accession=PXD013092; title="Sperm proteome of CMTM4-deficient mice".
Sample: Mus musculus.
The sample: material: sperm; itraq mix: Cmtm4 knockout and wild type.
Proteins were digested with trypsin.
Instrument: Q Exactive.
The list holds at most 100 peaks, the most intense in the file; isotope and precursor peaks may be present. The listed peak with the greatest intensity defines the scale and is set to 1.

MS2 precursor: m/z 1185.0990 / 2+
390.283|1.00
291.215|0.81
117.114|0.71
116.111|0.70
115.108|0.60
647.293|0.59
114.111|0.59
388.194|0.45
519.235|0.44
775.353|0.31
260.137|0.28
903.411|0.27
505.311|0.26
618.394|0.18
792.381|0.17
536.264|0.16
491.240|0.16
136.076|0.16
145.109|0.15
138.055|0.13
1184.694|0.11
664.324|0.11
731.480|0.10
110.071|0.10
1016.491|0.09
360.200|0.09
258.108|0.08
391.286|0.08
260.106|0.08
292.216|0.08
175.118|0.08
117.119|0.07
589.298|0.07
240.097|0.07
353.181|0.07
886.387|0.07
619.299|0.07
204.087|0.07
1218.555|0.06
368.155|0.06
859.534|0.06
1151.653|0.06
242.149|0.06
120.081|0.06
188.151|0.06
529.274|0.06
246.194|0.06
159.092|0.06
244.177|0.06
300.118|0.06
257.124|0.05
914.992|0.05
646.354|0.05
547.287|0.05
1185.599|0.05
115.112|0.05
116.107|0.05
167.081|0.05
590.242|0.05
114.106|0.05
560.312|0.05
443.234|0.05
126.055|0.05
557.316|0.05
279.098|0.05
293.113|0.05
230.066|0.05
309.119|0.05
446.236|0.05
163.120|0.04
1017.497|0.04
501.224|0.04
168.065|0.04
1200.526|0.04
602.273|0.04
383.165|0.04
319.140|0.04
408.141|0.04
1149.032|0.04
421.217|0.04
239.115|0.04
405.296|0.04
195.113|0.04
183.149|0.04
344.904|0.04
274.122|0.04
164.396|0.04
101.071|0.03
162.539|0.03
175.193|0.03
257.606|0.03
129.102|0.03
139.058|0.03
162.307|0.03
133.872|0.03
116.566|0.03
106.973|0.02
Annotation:
390.283 → y2
291.215 → y1
117.114 → tag reporter
116.111 → tag reporter
115.108 → tag reporter
647.293 → b4
114.111 → tag reporter
388.194 → b2
519.235 → b3
775.353 → b5
260.137 → b1
903.411 → b6
505.311 → y3
618.394 → y4
491.240 → a3
136.076 → imm Y
145.109 → whole tag
731.480 → y5
1016.491 → b7
360.200 → a2
258.108 → internal EQ
391.286 → y2 13C
260.106 → internal QM
292.216 → y1 13C
117.119 → tag reporter
240.097 → internal EQ-H2O
886.387 → b6-NH3
619.299 → a4
1218.555 → b9
859.534 → y6
1151.653 → y8
242.149 → internal QL
257.124 → internal QQ
115.112 → tag reporter
116.107 → tag reporter
114.106 → tag reporter
279.098 → internal DY
293.113 → internal YE
1017.497 → b7 13C
501.224 → b3-H2O
408.141 → internal DYE
101.071 → imm Q
Proposed sequence: [iTRAQ4plex]-DQMQQQLSDYEQLLDVK[iTRAQ4plex] (high)
Modifications: an iTRAQ 4-plex tag on the N-terminus and an iTRAQ 4-plex tag on K17
Error: +0.4 ppm
Matched intensity: 75%
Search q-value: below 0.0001
Precursor neutral mass: 2368.183 Da
Stretches of unproven order: S8-D9, Y10-E11